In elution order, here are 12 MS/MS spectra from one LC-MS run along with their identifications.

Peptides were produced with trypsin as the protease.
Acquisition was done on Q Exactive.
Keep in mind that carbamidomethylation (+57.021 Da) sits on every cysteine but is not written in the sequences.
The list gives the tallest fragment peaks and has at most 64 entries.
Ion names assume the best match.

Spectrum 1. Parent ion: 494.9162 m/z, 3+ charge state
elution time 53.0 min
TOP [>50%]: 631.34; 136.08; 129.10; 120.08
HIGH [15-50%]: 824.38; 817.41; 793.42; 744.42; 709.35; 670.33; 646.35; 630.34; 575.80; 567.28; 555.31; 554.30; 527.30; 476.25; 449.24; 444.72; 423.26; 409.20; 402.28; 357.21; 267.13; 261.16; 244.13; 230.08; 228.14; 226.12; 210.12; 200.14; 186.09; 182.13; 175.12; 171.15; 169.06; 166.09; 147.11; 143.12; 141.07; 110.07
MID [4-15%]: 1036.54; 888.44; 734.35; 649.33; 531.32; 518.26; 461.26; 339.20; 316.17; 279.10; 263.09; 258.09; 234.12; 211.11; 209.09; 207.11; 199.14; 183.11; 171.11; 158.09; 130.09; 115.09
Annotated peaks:
147.11 → y1 +K
402.28 → y3 +VR
531.32 → y4 +E
646.35 → y5 +D
793.42 → y6 +F
461.26 → y7(2+) +K
1036.54 → y8 +D
575.80 → y9(2+) +N
649.33 → y10(2+) +F
186.09 → b2 +AN
129.10 → y1-H2O
130.09 → y1-NH3
567.28 → y9-NH3(2+)
169.06 → b2-NH3
158.09 → a2
120.08 → F immonium
Candidate peptides:
* ANFNDKFDEVRK [firm]
Theoretical neutral mass: 1481.7263 Da; Backbone bonds with an ion: 9 of 11; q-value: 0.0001; Protein match: 60S ribosomal protein L7a (SHCRBa_044_D02_R_210, A0A059PZK8)

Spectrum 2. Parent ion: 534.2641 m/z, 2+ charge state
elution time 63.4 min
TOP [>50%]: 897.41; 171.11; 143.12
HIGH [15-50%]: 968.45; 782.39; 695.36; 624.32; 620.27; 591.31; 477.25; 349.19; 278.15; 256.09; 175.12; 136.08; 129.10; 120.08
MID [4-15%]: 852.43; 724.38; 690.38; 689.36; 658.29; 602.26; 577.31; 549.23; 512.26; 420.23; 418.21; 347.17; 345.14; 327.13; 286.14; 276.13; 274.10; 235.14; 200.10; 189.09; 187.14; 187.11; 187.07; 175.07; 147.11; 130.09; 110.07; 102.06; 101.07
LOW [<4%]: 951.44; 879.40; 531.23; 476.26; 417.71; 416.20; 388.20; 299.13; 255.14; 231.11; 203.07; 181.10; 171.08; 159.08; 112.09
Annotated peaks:
147.11 → y1 +K
278.15 → y2 +M
349.19 → y3 +A
420.23 → y4 +A
477.25 → y5 +G
624.32 → y6 +F
695.36 → y7 +A
782.39 → y8 +S
897.41 → y9 +D
968.45 → y10 +A
171.11 → b2 +VA
286.14 → b3 +D
129.10 → y1-H2O
130.09 → y1-NH3
879.40 → y9-H2O
143.12 → a2
159.08 → internal-SA
175.07 → internal-DS-CO
187.07 → internal-AD
200.10 → internal-GAA
203.07 → internal-DS
256.09 → internal-ADS-H2O
274.10 → internal-ADS
276.13 → internal-AFG
345.14 → internal-ADSA
347.17 → internal-AFGA
120.08 → F immonium
Candidate peptides:
* VADSAFGAAMK [firm]
Theoretical neutral mass: 1066.5117 Da; Backbone bonds with an ion: 10 of 10; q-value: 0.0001

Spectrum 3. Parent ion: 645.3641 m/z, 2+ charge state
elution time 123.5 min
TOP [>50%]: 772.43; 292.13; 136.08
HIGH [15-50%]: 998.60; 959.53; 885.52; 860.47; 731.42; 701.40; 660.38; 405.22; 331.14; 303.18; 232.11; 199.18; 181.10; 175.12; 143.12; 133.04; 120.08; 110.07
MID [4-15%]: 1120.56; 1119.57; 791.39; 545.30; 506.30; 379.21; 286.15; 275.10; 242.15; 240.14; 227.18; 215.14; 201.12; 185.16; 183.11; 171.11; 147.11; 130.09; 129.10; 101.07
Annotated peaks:
175.12 → y1 +R
303.18 → y2 +Q
545.30 → y4 +IE
701.40 → y6 +GV
772.43 → y7 +A
885.52 → y8 +L
998.60 → y9 +I
292.13 → b2 +YQ
405.22 → b3 +I
286.15 → y2-NH3
275.10 → b2-NH3
199.18 → internal-IL-CO
227.18 → internal-IL
242.15 → internal-QI
101.07 → Q immonium
136.08 → Y immonium
Candidate peptides:
* YQILAGVIEQR [firm]
Theoretical neutral mass: 1288.7139 Da; Backbone bonds with an ion: 7 of 10; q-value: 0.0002
Looks chimeric with: AVCVEAGMLALR/2 at m/z 645.34, with b2 171.11, b3 331.14, y6 660.38, y7 731.42, y8 860.47, y9 959.53, y10 1119.57

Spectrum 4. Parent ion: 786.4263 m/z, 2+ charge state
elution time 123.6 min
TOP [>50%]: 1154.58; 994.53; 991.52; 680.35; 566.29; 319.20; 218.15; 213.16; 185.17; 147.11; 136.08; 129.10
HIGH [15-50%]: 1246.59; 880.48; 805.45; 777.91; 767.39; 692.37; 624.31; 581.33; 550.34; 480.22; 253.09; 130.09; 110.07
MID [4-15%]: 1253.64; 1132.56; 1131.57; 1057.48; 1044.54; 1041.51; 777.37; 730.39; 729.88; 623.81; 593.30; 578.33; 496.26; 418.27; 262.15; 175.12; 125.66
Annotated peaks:
147.11 → y1 +K
218.15 → y2 +A
319.20 → y3 +T
418.27 → y4 +V
581.33 → y5 +Y
767.39 → y7 +AD
880.48 → y8 +I
994.53 → y9 +N
1131.57 → y10 +H
566.29 → y10(2+)
623.81 → y11(2+) +D
680.35 → y12(2+) +L
729.88 → y13(2+) +V
213.16 → b2 +LV
578.33 → b5 +LDH
692.37 → b6 +N
805.45 → b7 +I
991.52 → b9 +AD
496.26 → b9(2+)
1154.58 → b10 +Y
1253.64 → b11 +V
129.10 → y1-H2O
130.09 → y1-NH3
185.17 → a2
550.34 → a5
777.91 → prec-NH3(2+)
253.09 → internal-DH
480.22 → internal-LDHN
110.07 → H immonium
136.08 → Y immonium
730.39 → y13(2+) M+1
Candidate peptides:
* LVLDHNIADYVTAK [firm]
Theoretical neutral mass: 1570.8355 Da; Backbone bonds with an ion: 12 of 13; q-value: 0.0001

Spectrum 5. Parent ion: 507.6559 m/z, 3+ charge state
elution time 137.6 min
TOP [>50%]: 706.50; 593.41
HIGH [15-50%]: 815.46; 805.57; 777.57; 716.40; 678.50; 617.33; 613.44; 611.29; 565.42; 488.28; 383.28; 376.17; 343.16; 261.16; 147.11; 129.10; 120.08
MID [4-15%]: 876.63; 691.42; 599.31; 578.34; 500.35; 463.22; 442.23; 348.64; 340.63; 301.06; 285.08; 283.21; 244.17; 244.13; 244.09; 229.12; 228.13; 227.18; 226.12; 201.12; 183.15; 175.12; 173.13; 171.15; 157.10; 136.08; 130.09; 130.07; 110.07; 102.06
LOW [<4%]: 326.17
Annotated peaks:
147.11 → y1 +K
261.16 → y2 +N
488.28 → y4 +NL
617.33 → y5 +E
716.40 → y6 +V
815.46 → y7 +V
227.18 → b2 +IL
383.28 → b3 +R
593.41 → b5 +PL
706.50 → b6 +L
805.57 → b7 +V
129.10 → y1-H2O
130.09 → y1-NH3
244.13 → y2-NH3
599.31 → y5-H2O
565.42 → a5
678.50 → a6
777.57 → a7
201.12 → internal-VE-CO
228.13 → internal-NL
229.12 → internal-VE
244.09 → internal-EN
343.16 → internal-VEN
442.23 → internal-VVEN
102.06 → E immonium
Candidate peptides:
* ILRPLLVVENLNK [firm]
Theoretical neutral mass: 1519.9450 Da; Backbone bonds with an ion: 9 of 12; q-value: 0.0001

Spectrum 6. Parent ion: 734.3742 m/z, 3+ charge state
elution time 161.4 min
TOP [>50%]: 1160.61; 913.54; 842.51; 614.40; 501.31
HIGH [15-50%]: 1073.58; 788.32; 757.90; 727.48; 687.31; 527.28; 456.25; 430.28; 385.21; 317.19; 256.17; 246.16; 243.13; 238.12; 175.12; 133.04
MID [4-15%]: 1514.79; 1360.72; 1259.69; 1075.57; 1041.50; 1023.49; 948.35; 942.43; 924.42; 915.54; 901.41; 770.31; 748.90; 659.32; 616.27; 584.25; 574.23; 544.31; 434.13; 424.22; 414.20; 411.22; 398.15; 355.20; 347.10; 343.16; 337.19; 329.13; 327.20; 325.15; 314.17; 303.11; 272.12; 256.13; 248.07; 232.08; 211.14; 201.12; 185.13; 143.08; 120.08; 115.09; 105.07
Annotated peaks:
175.12 → y1 +R
246.16 → y2 +A
317.19 → y3 +A
430.28 → y4 +L
501.31 → y5 +A
614.40 → y6 +L
727.48 → y7 +I
842.51 → y8 +D
913.54 → y9 +A
1073.58 → y10 +C
1160.61 → y11 +S
1259.69 → y12 +V
1360.72 → y13 +T
1514.79 → y15 +PG
757.90 → y15(2+)
143.08 → b2 +AA
256.17 → b3 +L
385.21 → b4 +E
456.25 → b5 +A
527.28 → b6 +A
687.31 → b7 +C
942.43 → b10 +PGT
1041.50 → b11 +V
748.90 → y15-H2O(2+)
924.42 → b10-H2O
1023.49 → b11-H2O
115.09 → a2
659.32 → a7
185.13 → internal-AL
201.12 → internal-TV
232.08 → internal-AC
238.12 → internal-PGT-H2O
243.13 → internal-LE
248.07 → internal-SC
256.13 → internal-PGT
272.12 → internal-EAA
303.11 → internal-AAC
314.17 → internal-ALE
327.20 → internal-ALAA
329.13 → internal-ACP
347.10 → internal-CAD
355.20 → internal-PGTV
434.13 → internal-SCAD
133.04 → C(cam) immonium
Candidate peptides:
* AALEAACPGTVSCADILALAAR [firm]
Theoretical neutral mass: 2200.0980 Da; Backbone bonds with an ion: 19 of 21; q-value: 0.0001

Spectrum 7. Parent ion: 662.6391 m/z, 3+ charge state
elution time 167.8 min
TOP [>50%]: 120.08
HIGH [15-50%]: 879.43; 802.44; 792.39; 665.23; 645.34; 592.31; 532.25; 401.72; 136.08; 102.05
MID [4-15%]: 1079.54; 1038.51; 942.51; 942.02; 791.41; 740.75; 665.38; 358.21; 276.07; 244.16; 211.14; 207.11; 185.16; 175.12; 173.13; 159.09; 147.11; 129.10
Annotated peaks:
175.12 → y1 +R
532.25 → y4 +ENN
645.34 → y5 +L
792.39 → y6 +F
879.43 → y7 +S
1079.54 → y9 +SL
276.07 → b2 +DC
665.23 → b5 +FNQ
102.05 → E immonium
120.08 → F immonium
Candidate peptides:
* DCFNQIESLSFLENNR [firm]
Theoretical neutral mass: 1984.8949 Da; Backbone bonds with an ion: 8 of 15; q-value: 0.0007

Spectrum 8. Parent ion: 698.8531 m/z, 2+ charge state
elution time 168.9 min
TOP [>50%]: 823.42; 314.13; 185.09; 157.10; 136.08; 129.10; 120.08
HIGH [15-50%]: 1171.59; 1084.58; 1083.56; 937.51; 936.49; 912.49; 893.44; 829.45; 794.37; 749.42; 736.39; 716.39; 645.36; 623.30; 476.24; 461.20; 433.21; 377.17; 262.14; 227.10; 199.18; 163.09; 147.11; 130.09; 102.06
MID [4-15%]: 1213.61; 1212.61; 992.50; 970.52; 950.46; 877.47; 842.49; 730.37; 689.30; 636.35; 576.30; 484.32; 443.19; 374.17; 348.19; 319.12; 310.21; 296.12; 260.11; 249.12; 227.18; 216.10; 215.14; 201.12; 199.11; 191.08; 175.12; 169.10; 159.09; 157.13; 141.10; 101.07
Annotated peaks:
147.11 → y1 +K
262.14 → y2 +D
377.17 → y3 +D
476.24 → y4 +V
623.30 → y5 +F
736.39 → y6 +L
823.42 → y7 +S
1212.61 → y10 +EFI
185.09 → b2 +SP
314.13 → b3 +E
461.20 → b4 +F
129.10 → y1-H2O
130.09 → y1-NH3
296.12 → b3-H2O
443.19 → b4-H2O
157.10 → a2
433.21 → a4
199.11 → internal-PE-CO
201.12 → internal-IS
227.10 → internal-PE
348.19 → internal-FIS
374.17 → internal-PEF
102.06 → E immonium
120.08 → F immonium
1213.61 → y10 M+1
Candidate peptides:
* SPEFISLFVDDK [firm]
Theoretical neutral mass: 1395.6922 Da; Backbone bonds with an ion: 10 of 11; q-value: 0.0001

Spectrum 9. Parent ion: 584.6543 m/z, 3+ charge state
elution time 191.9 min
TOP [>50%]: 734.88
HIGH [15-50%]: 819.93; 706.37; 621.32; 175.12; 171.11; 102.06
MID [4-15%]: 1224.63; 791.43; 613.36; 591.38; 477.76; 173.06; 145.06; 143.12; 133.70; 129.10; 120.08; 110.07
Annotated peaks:
175.12 → y1 +R
591.38 → y4 +IFR
477.76 → y7(2+) +FTD
621.32 → y10(2+) +SAE
706.37 → y12(2+) +GL
734.88 → y13(2+) +G
791.43 → y14(2+) +I
819.93 → y15(2+) +G
171.11 → b2 +LG
143.12 → a2
102.06 → E immonium
120.08 → F immonium
Candidate peptides:
* LGIGGLSAEFTDIFRR [firm]
Theoretical neutral mass: 1750.9366 Da; Backbone bonds with an ion: 8 of 15; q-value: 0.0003

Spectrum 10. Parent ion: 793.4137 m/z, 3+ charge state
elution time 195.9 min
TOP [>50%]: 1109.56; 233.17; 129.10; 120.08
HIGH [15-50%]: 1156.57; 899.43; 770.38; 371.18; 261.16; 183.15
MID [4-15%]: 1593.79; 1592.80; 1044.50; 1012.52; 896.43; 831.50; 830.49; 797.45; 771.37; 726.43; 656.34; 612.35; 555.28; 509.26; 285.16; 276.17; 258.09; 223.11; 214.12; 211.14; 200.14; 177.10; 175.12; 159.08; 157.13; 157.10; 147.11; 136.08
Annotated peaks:
147.11 → y1 +K
509.26 → y5
656.34 → y6 +F
770.38 → y8 +GG
899.43 → y9 +E
1012.52 → y10 +L
1109.56 → y11 +P
555.28 → y11(2+)
1592.80 → y15
261.16 → b2 +FL
1156.57 → b9
129.10 → y1-H2O
276.17 → y2-H2O
233.17 → a2
159.08 → internal-AS
183.15 → internal-IP-CO
211.14 → internal-IP
258.09 → internal-PC
371.18 → internal-PCI
120.08 → F immonium
136.08 → Y immonium
Candidate peptides:
* FLSYFKPCIIPLEGGFASGFK [firm]
Theoretical neutral mass: 2377.2181 Da; Backbone bonds with an ion: 10 of 20; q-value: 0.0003

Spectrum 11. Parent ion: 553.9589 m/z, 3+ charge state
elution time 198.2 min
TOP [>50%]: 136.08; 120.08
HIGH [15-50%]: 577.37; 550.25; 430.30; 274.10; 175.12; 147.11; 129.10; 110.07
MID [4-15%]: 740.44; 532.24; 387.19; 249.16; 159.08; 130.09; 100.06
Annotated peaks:
147.11 → y1 +K
430.30 → y4 +GLL
577.37 → y5 +F
740.44 → y6 +Y
159.08 → b2 +TG
274.10 → b3 +D
387.19 → b4 +L
550.25 → b5 +Y
129.10 → y1-H2O
130.09 → y1-NH3
532.24 → b5-H2O
120.08 → F immonium
136.08 → Y immonium
Candidate peptides:
* TGDLYIADAYFGLLK [firm]
Theoretical neutral mass: 1658.8556 Da; Backbone bonds with an ion: 8 of 14; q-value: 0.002

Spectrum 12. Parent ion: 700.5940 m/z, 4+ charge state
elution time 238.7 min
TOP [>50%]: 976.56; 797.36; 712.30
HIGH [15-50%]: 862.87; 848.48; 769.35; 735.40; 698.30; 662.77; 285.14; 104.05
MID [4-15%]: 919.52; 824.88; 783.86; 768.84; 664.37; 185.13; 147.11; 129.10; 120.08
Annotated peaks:
147.11 → y1 +K
664.37 → y5
735.40 → y6 +A
848.48 → y7 +L
919.52 → y8 +A
976.56 → y9 +G
285.14 → b2 +FH
662.77 → b14(2+)
712.30 → b15(2+) +V
768.84 → b16(2+) +L
797.36 → b17(2+) +G
862.87 → b18(2+) +M
129.10 → y1-H2O
185.13 → internal-AL
104.05 → M immonium
120.08 → F immonium
Candidate peptides:
* FHQGESGEHGSGGGVLGMVGALAQEFLK [good]
Theoretical neutral mass: 2798.3446 Da; Backbone bonds with an ion: 12 of 27; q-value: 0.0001; Protein match: Metacaspase (SHCRBa_190_D01_R_300, A0A059Q2Q7)